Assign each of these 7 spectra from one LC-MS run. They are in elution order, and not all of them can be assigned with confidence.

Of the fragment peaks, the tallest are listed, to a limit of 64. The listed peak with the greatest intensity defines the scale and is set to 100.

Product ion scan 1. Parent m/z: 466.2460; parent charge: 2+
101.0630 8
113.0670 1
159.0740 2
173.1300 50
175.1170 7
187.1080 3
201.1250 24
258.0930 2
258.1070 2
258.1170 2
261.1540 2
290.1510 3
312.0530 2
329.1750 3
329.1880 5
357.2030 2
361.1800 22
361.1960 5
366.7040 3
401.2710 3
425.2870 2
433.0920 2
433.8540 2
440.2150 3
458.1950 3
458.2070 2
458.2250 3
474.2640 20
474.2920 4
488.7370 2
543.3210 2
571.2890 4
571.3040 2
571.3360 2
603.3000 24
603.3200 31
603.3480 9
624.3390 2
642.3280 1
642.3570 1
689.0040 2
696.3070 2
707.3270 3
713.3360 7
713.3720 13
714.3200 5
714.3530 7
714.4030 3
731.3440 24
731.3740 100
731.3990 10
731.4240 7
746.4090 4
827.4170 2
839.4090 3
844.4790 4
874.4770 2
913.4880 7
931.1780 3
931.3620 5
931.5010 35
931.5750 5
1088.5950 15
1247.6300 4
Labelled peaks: 175.1170 y1 +R; 290.1510 y2 +D; 361.1800 y3 +A; 474.2640 y4 +I; 603.3000 y5 +E; 731.3740 y6 +Q; 201.1250 b2 +SL; 329.1880 b3 +Q; 458.2250 b4 +E; 571.3040 b5 +I; 642.3570 b6 +A; 714.3530 y6-NH3; 827.4170 y7-NH3; 440.2150 b4-H2O; 624.3390 b6-H2O; 173.1300 a2; 258.1070 internal QE
Best candidate: SLQEIADR (0.99)
Monoisotopic mass: 930.4771 Da; Precursor mass error: +0.4 ppm; Share of listed intensity explained: 51%; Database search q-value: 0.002

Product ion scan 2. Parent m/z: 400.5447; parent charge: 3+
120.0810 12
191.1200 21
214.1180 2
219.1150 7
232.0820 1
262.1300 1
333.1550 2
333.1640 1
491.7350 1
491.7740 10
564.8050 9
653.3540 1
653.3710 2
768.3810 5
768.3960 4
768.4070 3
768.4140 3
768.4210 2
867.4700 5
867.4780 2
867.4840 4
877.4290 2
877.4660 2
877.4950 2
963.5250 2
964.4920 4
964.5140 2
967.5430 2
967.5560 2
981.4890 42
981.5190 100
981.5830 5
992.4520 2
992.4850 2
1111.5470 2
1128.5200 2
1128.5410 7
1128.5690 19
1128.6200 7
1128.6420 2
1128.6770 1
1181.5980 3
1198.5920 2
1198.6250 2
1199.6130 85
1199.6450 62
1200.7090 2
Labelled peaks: 653.3710 y5; 768.3960 y6 +D; 867.4700 y7 +V; 981.5190 y8 +N; 1128.5690 y9 +F; 219.1150 b2 +AF; 333.1550 b3 +N; 964.4920 y8-NH3; 1111.5470 y9-NH3; 191.1200 a2; 1199.6130 p; 120.0810 Imm-F
Best candidate: AFNVDHDIIR (0.95)
Monoisotopic mass: 1198.6095 Da; Precursor mass error: +2.3 ppm; Share of listed intensity explained: 56%; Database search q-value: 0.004

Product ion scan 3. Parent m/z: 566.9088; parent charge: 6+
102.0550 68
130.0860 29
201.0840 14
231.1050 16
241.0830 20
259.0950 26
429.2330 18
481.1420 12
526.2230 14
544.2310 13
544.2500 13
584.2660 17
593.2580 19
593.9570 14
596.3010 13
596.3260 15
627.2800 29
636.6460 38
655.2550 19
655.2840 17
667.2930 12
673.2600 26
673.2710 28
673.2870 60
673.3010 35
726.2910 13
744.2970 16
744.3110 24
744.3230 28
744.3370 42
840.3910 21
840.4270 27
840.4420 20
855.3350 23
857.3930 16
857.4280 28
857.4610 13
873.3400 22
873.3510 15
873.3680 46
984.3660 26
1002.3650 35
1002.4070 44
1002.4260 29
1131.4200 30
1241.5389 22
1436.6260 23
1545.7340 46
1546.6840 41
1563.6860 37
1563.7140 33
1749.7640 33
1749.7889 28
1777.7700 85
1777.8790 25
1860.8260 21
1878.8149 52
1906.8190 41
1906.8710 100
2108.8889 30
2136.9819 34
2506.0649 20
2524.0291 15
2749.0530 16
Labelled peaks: nothing assigned
Best candidate: unassigned

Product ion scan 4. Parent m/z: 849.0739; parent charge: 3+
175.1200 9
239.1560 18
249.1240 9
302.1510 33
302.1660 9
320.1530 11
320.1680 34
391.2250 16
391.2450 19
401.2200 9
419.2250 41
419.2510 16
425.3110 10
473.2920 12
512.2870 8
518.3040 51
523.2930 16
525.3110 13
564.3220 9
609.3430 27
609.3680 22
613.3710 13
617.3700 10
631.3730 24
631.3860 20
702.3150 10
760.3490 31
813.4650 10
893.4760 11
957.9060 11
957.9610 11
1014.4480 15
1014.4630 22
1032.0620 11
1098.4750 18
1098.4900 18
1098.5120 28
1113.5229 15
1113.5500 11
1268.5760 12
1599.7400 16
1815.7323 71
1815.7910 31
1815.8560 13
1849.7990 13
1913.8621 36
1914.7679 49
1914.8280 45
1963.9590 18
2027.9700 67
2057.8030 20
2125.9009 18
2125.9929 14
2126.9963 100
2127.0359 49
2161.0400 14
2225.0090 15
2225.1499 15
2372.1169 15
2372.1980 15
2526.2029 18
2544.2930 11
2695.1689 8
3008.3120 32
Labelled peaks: 175.1200 y1 +R; 512.2870 y4 +HLS; 609.3430 y5 +P; 760.3490 y6 +C(triox); 1815.7910 y16; 1914.8280 y17 +V; 1014.4630 y18++ +L; 2126.9963 y19 +V; 1113.5229 y20++ +V; 419.2250 b4; 518.3040 b5 +V; 631.3860 b6 +L; 302.1510 b3-H2O; 401.2200 b4-H2O; 613.3710 b6-H2O
Best candidate: ATFVVLVTDGNGHVEM(ox)VC(triox)PHLSR (0.40)

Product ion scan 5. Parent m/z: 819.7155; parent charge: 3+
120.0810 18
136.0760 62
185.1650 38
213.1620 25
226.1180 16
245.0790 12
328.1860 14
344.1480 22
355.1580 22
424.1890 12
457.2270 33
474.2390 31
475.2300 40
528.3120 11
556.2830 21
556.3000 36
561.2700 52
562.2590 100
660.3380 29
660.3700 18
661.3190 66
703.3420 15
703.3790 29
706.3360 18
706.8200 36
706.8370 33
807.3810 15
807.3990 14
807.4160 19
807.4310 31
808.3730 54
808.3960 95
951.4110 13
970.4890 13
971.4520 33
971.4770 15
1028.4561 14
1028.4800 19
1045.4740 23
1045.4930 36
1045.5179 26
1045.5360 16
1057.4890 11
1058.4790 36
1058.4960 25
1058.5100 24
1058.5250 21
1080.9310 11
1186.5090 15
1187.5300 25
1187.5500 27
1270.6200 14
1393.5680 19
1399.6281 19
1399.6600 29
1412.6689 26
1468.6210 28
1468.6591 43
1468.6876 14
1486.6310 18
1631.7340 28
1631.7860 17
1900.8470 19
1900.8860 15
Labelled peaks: 475.2300 y4; 562.2590 y5 +S; 661.3190 y6 +V; 808.3960 y7 +F; 971.4520 y8 +Y; 1058.4960 y9 +S; 1187.5300 y10 +E; 1412.6689 y12 +PQ; 706.8200 y12++; 951.4110 y16++; 213.1620 b2 +LV; 328.1860 b3 +D; 457.2270 b4 +E; 556.3000 b5 +V; 703.3790 b6 +F; 1045.4930 b9 +NNN; 1270.6200 b11 +PQ; 1399.6600 b12 +E; 1028.4800 b9-NH3; 1468.6591 b13-H2O; 1631.7340 b14-H2O; 185.1650 a2; 226.1180 internal PQ; 245.0790 internal DE; 344.1480 internal VDE; 120.0810 Imm-F; 136.0760 Imm-Y
Best candidate: LVDEVFNNNPQESYFVSGQN(deam)R (0.65); alternatively LVDEVFNNNPQESYFVSGQ(deam)NR (0.30)
The doubt is over which residue is modified.

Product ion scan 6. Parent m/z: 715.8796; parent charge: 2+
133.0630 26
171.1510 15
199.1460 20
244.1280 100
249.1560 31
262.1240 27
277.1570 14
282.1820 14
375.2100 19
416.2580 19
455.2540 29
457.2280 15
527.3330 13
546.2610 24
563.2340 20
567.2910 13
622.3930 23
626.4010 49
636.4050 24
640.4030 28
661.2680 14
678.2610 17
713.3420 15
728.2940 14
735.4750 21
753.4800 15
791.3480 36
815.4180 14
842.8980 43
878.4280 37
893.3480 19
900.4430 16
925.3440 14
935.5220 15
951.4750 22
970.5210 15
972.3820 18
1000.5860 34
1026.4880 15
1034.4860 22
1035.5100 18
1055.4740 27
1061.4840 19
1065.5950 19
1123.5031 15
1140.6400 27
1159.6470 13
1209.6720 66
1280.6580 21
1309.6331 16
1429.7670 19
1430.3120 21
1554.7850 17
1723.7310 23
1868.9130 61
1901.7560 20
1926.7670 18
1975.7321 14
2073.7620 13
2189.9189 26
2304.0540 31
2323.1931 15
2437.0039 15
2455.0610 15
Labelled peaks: 133.0630 y1 +N; 563.2340 y6; 678.2610 y7 +D; 791.3480 y8 +L; 199.1460 b2 +VV; 640.4030 b6; 753.4800 b7 +L; 1140.6400 b11; 282.1820 b3-H2O; 622.3930 b6-H2O; 735.4750 b7-H2O; 171.1510 a2
Best candidate: VVTINLLDTGNSAN (0.80)

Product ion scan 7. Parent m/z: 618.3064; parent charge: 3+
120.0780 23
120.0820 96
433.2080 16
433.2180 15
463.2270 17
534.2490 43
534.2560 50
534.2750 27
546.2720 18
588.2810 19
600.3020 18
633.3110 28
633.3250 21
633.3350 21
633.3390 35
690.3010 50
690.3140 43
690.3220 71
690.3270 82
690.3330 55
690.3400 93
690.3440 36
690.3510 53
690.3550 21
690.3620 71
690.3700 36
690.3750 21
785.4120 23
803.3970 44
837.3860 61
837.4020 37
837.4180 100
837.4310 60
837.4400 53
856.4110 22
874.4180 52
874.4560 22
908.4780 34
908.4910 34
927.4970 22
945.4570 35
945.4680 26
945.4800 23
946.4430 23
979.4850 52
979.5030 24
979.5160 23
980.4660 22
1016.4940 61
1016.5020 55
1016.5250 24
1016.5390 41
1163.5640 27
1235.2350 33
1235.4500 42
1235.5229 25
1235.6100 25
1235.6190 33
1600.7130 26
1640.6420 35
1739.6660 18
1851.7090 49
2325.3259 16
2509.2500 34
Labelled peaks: 433.2080 y3 +EER; 534.2490 y4 +T; 633.3250 y5 +V; 690.3400 y6 +G; 837.4180 y7 +F; 979.4850 y9 +AA; 690.3140 b6; 803.3970 b7 +L; 874.4180 b8 +A; 945.4680 b9 +A; 1016.5020 b10 +A; 1163.5640 b11 +F; 856.4110 b8-H2O; 120.0820 Imm-F
Best candidate: TFNTPELAAAFGVTEER (0.99)
Monoisotopic mass: 1851.9003 Da; Precursor mass error: -1.6 ppm; Share of listed intensity explained: 29%; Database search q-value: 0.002

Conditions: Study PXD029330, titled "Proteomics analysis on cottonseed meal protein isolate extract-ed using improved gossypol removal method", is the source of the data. Organism: Gossypium hirsutum. The study developed an alkaline extraction with an acidified ethanol gossypol-removal step to make a cottonseed meal protein isolate fit for human food. Label-free shotgun proteomics compared the isolate before and after gossypol removal, with three biological replicates each. Digestibility fractions from an in vitro pepsin and trypsin/chymotrypsin assay were also profiled. Alkaline protein extraction and acid precipitation, then 0.34 M phosphoric acid in 95% ethanol gossypol removal. Filter-based trypsin digestion. Nano-LC C18, 75 min gradient, TripleTOF 6600 data-dependent acquisition, top 30 precursors. Sample details: material: cottonseed meal protein isolate; treatment: gossypol removal (phosphoric acid in ethanol). The peptides come from proteins digested with trypsin. Source instrument: TripleTOF 6600.